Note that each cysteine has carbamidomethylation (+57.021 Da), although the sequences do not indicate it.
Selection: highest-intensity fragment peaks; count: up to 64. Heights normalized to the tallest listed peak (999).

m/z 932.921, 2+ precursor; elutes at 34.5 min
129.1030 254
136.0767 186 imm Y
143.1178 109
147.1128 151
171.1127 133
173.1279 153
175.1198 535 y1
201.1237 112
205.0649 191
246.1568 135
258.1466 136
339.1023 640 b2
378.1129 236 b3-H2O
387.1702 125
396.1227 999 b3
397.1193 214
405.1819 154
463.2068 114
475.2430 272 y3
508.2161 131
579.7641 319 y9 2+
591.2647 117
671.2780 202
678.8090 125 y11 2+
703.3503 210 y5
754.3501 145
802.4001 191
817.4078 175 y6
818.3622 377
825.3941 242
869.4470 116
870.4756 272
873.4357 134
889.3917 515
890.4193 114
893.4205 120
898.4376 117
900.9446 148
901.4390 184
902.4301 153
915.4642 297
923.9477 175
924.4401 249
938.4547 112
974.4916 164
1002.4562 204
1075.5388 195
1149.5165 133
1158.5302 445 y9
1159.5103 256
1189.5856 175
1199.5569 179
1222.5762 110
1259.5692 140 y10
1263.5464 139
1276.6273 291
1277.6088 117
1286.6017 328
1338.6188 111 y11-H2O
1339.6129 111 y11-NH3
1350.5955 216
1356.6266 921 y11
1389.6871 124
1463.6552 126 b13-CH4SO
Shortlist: {"[+27.9949]-YM[+15.9949]GLPTPEDNLDHYR": "90%"}
Elemental formula: C81H117N21O28S | Intensity explained: 39% | Bonds covered: 9 of 14 | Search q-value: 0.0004 | From protein: Dipeptidyl peptidase 4 (DPP4, P27487) | Location: 670-684 | Taxon: Homo sapiens | Observed mass: 1863.827 Da | Order not fixed by the main ion series: Y1-M2, P7-D9, L11-D12, H13-Y14

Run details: In terms of species, the sample is from Homo sapiens. Conditions of this sample: material: kidney biopsy, formalin-fixed paraffin-embedded; clinical group: focal segmental glomerulosclerosis (children). Digested with trypsin. Instrument used: Q Exactive HF. Fragmentation used: HCD.